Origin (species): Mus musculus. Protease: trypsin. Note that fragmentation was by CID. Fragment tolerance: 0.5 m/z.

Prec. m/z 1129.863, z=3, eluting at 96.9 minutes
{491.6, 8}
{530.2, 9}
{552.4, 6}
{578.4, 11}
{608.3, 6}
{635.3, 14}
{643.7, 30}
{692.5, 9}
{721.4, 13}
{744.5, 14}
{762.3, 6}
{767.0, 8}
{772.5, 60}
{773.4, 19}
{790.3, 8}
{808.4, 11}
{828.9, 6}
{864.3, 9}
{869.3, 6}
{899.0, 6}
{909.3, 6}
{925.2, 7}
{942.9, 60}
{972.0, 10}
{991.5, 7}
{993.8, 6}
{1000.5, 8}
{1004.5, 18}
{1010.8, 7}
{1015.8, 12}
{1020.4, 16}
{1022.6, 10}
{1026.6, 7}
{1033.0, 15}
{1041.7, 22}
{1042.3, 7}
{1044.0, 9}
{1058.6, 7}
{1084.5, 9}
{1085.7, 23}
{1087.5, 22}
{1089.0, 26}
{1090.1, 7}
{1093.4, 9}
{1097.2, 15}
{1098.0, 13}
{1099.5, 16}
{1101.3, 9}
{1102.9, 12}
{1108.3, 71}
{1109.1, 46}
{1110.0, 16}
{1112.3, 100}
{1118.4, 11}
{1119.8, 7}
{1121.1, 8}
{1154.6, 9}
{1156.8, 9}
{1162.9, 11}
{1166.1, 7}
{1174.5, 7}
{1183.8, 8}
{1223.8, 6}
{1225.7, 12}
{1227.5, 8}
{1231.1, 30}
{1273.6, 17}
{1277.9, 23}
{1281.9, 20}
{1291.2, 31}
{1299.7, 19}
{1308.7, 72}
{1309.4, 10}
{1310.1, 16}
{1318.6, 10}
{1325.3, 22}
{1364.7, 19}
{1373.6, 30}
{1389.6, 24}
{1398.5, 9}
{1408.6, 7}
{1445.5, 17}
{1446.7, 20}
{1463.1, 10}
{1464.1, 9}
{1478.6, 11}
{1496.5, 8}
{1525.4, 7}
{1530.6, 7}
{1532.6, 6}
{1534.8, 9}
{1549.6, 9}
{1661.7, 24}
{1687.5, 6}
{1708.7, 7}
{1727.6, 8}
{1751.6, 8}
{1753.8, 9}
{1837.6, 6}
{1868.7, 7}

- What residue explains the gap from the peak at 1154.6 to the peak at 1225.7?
  Subtraction gives 71.1, which matches the residue mass of alanine (A) (71.0).

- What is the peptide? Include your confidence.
  [TMT6plex]-GNEIEPGNNAYGSQSDTDASELTSEESK[TMT6plex] - very high, 99%

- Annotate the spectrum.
  y23^2 at 1308.7, b5 at 772.5, b4 at 643.7, b24-18^2 at 1325.3, b23-18^2 at 1281.9, y23-18^2 at 1299.7, b5 13C at 773.4, y7-18 at 1004.5, a5 at 744.5, y4 at 721.4, b10 at 1225.7, y5 at 808.4, y16^2 at 972.0, y7 at 1022.6, b26^2 at 1463.1, b3 at 530.2, b9 at 1154.6, b21^2 at 1183.8, y17^2 at 1000.5, y17-18^2 at 991.5, b6 at 869.3, b13 at 1532.6

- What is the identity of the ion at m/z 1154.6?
  That's b9 at m/z 1154.6, in other words the first 9 residues (GNEIEPGNN), charge 1+.

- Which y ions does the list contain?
  y4, y5, y7, y16, y17 and y23.